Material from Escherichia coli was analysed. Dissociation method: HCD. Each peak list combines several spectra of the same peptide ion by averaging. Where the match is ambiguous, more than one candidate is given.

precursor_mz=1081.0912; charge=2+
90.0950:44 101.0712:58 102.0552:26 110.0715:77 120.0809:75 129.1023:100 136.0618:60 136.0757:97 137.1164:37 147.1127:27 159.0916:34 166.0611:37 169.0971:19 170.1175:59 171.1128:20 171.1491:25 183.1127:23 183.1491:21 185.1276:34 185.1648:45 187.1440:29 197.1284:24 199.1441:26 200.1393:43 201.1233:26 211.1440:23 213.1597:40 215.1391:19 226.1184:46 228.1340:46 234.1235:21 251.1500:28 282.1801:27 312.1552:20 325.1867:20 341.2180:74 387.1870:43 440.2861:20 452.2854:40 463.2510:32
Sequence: VLGDKIQLVGDDLFVTNTK(+86.04) (confidence 55%); alternatively something else (confidence 45%)
Matched peaks:
* 101.0712 = imm. Q
* 120.0809 = imm. F
* 185.1648 = a(2)
* 213.1597 = b(2)
* 215.1391 = y(1)-18